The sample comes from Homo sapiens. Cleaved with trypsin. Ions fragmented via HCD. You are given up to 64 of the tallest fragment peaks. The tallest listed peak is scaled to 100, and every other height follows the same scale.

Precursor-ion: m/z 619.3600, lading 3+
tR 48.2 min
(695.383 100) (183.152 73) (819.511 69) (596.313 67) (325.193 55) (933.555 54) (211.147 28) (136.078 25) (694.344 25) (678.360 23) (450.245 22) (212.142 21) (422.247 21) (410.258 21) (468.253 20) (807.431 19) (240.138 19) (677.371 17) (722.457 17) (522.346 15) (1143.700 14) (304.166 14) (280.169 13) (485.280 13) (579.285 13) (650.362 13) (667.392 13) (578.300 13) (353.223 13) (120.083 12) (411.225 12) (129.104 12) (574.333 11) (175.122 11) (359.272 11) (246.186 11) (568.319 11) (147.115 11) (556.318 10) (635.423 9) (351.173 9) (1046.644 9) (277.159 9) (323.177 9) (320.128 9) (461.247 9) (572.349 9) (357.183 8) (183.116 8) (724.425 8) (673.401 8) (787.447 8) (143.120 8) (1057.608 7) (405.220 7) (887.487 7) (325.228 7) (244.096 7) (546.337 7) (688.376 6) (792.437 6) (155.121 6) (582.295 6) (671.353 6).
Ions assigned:
- y1, 147.115
- y2, 246.186
- y3, 359.272
- y5, 635.423
- y6, 722.457
- y7, 819.511
- y7^2, 410.258
- y8, 933.555
- y9, 1046.644
- y10, 1143.700
- y10^2, 572.349
- y1-H2O, 129.104
- b3-H2O, 240.138
- b4-H2O, 353.223
- b5-H2O, 468.253
- b6-H2O, 596.313
- b7-H2O, 695.383
- b8-H2O, 792.437
- internal PI-CO, 183.152
- internal PI, 211.147
- internal DQ, 244.096
- internal LY, 277.159
- internal QVP, 325.193
- internal LDQ, 357.183
- internal PINP, 422.247
- internal PSLY, 461.247
- internal PSLYL, 574.333
- internal PSLYLV, 673.401
- Imm-Y, 136.078
Candidate peptides:
1. GTVLDQVPINPSLYLVK (confident)
Modifications: none; Calculated mass: 1855.0455 Da; Precursor mass error: +6.8 ppm; Matched intensity: 64%; Observed mass: 1855.058 Da